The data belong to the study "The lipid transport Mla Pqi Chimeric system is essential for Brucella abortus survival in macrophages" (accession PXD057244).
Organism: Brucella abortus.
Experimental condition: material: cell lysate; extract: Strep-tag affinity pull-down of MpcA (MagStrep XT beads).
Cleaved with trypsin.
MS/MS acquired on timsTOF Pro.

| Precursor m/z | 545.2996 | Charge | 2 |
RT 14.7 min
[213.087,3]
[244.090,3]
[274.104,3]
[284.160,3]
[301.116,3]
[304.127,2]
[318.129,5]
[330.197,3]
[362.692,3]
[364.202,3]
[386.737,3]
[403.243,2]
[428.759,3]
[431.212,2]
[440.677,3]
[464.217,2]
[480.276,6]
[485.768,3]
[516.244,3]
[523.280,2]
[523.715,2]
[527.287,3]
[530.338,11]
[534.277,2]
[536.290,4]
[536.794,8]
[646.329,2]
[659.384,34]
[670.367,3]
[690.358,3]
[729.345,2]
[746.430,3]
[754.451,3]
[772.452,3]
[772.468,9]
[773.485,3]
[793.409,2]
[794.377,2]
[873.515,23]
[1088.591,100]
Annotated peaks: y4 530.338; y5 +E 659.384; y5^2 330.197; y6 +I 772.468; y6^2 386.737; y7 +T 873.515; b3 +TDT 318.129; b4 +I 431.212; y6-H2O 754.451; y8-H2O^2 485.768; precursor-H2O^2 536.290
Call: TDTIENRLK
Estimated confidence: 99%
Not ruled out: n/a
Mods: none | Formula: C45H80N14O17 | Monoisotopic mass: 1088.5826 Da | Explained intensity: 35% | Cleavages seen: 4 of 8 | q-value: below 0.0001 | Organism: Brucella abortus | Precursor neutral mass: 1088.585 Da | Order not fixed by the main ion series: T1-D2, N6-K9